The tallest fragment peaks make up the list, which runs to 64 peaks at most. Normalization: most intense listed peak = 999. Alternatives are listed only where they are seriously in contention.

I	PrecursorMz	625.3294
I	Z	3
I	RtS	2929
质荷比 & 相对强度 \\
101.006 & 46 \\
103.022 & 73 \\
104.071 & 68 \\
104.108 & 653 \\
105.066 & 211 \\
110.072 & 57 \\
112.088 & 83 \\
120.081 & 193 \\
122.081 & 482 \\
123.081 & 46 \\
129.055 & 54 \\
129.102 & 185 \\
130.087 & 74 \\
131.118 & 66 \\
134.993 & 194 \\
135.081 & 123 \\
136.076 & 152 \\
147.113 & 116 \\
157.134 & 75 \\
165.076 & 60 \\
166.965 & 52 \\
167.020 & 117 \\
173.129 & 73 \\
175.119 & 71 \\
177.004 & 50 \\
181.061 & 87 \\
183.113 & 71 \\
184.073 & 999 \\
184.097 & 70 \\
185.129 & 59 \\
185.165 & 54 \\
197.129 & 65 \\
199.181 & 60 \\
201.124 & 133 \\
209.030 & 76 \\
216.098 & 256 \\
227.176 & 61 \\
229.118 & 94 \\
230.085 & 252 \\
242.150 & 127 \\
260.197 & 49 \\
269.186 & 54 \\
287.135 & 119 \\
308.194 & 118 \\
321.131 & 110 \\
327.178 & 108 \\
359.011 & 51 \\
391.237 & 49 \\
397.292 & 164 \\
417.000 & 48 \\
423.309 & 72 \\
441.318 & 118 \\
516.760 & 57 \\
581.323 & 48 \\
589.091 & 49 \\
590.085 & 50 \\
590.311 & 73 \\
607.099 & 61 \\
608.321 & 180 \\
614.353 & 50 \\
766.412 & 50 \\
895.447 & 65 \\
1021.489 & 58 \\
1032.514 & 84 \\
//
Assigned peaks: 147.113 -> y1; 260.197 -> y2; 766.412 -> y7; 895.447 -> y8; 1032.514 -> y9; 516.760 -> y9^2+; 216.098 -> b2; 287.135 -> b3; 614.353 -> b6; 129.102 -> y1-H2O; 130.087 -> y1-NH3; 110.072 -> immonium H; 136.076 -> immonium Y
Matches:
1. SQALLTEVHEAANSYLK: 0.99
PTMs: none; Calculated monoisotopic mass: 1872.9581 Da; Matched intensity: 17%; Cleavages seen: 8 of 16; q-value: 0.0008; From protein: ATP synthase subunit d, mitochondrial (A0A1I8H8U1); Organism: Macrostomum lignano

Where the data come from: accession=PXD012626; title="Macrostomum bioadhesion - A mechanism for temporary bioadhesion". Species: Macrostomum lignano. Recorded for this sample: strain: DV1. Digest: trypsin. The peptide ions were fragmented by HCD; the mass spectrometer was Q Exactive.